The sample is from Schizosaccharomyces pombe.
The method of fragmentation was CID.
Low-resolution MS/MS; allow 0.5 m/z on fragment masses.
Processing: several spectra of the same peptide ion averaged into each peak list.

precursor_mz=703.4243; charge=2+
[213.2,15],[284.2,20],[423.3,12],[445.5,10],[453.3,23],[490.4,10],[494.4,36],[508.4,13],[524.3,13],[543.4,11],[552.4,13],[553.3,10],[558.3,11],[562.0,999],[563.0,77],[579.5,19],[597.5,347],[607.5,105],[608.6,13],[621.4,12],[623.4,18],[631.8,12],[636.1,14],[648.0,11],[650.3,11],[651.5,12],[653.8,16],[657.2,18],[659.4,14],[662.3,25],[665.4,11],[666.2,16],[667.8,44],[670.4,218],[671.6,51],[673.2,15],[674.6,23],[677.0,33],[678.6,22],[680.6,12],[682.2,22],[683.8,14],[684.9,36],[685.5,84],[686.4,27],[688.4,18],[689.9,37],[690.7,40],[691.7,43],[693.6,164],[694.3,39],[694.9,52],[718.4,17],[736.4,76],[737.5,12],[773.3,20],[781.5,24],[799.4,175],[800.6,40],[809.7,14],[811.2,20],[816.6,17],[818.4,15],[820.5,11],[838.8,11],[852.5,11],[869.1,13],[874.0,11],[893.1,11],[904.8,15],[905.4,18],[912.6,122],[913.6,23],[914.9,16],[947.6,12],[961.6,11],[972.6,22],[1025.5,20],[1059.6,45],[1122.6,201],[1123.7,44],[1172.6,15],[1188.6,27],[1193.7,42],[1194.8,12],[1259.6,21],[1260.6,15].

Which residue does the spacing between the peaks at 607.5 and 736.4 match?
The step is 128.9; glutamate (E) has residue mass 129.0 and matches it.

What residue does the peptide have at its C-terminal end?
Lysine (K).

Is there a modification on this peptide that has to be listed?
Modifications to report: none.

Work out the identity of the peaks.
y6	670.4
y7 +E	799.4
y8 +L	912.6
y9 +L	1025.5
y10 +P	1122.6
y10++	562.0
y11 +A	1193.7
y11++	597.5
b3 +VLA	284.2
b5 +PL	494.4
b6 +L	607.5
b7 +E	736.4
b11	1188.6
b12 +A	1259.6
y7-H2O	781.5
b6 isotope	608.6
y6 isotope	671.6
b7 isotope	737.5
y7 isotope	800.6
y8 isotope	913.6
y10 isotope	1123.7
y11 isotope	1194.8
b12 isotope	1260.6

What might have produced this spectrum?
1. VLAPLLEPQNLAK, confident, 99%

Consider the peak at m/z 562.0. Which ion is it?
You are looking at y10++ at m/z 562.0, which corresponds to the last 10 residues (PLLEPQNLAK), charge 2+.

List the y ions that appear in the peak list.
y6, y7, y8, y9, y10 and y11.

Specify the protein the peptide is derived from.
Uncharacterized oxidoreductase C16H5.14c (SPBC16H5.14c, Q1MTR7), residues 226 to 238.

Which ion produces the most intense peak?
Ion: y10++. m/z: 562.0. Corresponds to the last 10 residues (PLLEPQNLAK), charge 2+.